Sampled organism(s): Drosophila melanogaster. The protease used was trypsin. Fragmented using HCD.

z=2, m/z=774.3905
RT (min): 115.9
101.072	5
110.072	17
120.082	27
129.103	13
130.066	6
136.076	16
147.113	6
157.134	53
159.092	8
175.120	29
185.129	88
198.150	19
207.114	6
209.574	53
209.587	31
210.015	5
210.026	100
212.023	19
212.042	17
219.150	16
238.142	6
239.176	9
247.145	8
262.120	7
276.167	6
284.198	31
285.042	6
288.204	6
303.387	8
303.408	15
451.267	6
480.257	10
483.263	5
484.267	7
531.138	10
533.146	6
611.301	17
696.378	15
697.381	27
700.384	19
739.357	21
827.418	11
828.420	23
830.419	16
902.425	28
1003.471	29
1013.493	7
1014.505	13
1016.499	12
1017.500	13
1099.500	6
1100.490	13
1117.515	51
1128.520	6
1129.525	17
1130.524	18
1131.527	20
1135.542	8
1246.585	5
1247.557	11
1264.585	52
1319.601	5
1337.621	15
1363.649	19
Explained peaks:
175.120 → y1 +R
288.204 → y2 +L
451.267 → y3 +Y
611.301 → y4 +C(+57.02)
739.357 → y5 +Q
902.425 → y6 +Y
1003.471 → y7 +T
1117.515 → y8 +N
1264.585 → y9 +F
1363.649 → y10 +V
185.129 → b2 +AI
284.198 → b3 +V
1099.500 → y8-H2O
1100.490 → y8-NH3
1247.557 → y9-NH3
157.134 → a2
219.150 → int(VF-CO)
247.145 → int(VF)
262.120 → int(FN)
101.072 → imm Q
120.082 → imm F
136.076 → imm Y
Top candidate: AIVFNTYQC(+57.02)YLR (very strong, 99%)
Cleavages seen: 10 of 11
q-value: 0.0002
Protein: Proline dehydrogenase 1, mitochondrial (slgA, Q04499)